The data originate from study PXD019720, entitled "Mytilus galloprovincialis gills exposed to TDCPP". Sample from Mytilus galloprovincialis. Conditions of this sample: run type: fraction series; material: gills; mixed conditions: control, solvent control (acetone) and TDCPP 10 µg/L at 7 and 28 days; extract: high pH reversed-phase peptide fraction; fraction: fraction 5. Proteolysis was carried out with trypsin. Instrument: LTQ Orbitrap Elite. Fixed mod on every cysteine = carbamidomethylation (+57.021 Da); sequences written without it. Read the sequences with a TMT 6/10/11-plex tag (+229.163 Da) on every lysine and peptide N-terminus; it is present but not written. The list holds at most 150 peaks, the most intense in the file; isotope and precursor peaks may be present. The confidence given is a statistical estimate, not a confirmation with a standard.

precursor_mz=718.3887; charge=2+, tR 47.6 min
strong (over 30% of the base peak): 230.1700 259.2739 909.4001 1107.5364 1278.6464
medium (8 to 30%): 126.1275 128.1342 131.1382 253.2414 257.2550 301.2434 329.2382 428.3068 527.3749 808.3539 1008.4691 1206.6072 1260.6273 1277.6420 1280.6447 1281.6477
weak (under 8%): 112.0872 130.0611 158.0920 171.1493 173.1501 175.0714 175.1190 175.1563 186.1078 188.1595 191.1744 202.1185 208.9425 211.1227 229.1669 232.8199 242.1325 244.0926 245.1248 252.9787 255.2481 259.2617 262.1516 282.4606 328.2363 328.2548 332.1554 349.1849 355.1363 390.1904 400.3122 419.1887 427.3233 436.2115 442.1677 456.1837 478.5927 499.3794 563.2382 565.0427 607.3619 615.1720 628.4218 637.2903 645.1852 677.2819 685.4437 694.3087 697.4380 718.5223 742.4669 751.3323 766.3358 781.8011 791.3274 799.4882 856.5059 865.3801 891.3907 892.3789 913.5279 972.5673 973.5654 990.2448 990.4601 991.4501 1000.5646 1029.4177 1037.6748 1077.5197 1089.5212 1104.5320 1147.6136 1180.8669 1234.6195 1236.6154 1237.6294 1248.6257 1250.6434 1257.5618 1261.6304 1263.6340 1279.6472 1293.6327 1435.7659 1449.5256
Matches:
1. VVVTGGGGGSSSSR: 99%
Mods: only the fixed ones
Molecular formula: C55[13C]4H103N18[15N]O22
Mass error: -0.1 ppm
Backbone bonds with an ion: 13 of 13
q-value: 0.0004
Peak annotations: y1 at 175.1190, y2 at 262.1516, y3 at 349.1849, y4 at 436.2115, y7 at 637.2903, y8 at 694.3087, y9 at 751.3323, y10 at 808.3539, y11 at 909.4001, y12 at 1008.4691, y13 at 1107.5364, b1 at 329.2382, b2 at 428.3068, b3 at 527.3749, b4 at 628.4218, b5 at 685.4437, b6 at 742.4669, b7 at 799.4882, b8 at 856.5059, b9 at 913.5279, b10 at 1000.5646, y1-17 at 158.0920, y2-17 at 245.1248, y3-17 at 332.1554, y4-17 at 419.1887, y6-17 at 563.2382, y8-17 at 677.2819, y10-17 at 791.3274, y11-18 at 891.3907, y11-17 at 892.3789, y12-18 at 990.4601, y12-17 at 991.4501, y13-18 at 1089.5212, a1 at 301.2434, a2 at 400.3122, a3 at 499.3794, a10 at 972.5673, precursor at 1435.7659, int. SS at 175.0714, imm(R-17) at 112.0872, tag ion at 230.1700, reporter ion at 126.1275, reporter ion at 128.1342, reporter ion at 131.1382, a10+i at 973.5654